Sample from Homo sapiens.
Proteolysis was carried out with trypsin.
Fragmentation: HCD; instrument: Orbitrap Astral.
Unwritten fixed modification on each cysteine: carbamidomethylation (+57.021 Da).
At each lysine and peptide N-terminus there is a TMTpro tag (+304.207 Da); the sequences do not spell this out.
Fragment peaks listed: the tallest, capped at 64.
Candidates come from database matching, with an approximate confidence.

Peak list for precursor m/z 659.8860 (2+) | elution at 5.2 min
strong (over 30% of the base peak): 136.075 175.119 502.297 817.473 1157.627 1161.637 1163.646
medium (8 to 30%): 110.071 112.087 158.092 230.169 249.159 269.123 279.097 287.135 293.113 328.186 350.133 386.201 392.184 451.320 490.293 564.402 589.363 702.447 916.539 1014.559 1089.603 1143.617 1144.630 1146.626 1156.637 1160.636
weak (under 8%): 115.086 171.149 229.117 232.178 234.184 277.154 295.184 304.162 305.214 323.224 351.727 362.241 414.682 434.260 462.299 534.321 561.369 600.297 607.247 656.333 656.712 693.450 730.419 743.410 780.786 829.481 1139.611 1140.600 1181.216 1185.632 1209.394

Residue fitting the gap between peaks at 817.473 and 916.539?
The match is valine (V): gap 99.066, residue mass 99.068.

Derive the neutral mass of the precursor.
Evaluating 2 × (m/z − 1.00728) gives 1317.757 Da.

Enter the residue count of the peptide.
It has 9 residues.

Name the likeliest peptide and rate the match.
GQVLDVVER
Confidence in the match: 99%

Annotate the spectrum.
175.119: y1 | 304.162: y2 | 502.297: y4 | 829.481: y7 | 362.241: b1 | 490.293: b2 | 589.363: b3 | 702.447: b4 | 817.473: b5 | 916.539: b6 | 158.092: y1-NH3 | 287.135: y2-NH3 | 386.201: y3-NH3 | 600.297: y5-NH3 | 462.299: a2 | 561.369: a3 | 328.186: int(VLD) | 112.087: immonium R-NH3 | 305.214: intact tag

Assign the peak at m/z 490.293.
m/z 490.293 is identified as b2, representing the first 2 residues (GQ), charge 1+.

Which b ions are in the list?
b1, b2, b3, b4, b5 and b6.

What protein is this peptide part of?
Laminin subunit beta-2 (LAMB2, P55268), residues 576 to 584.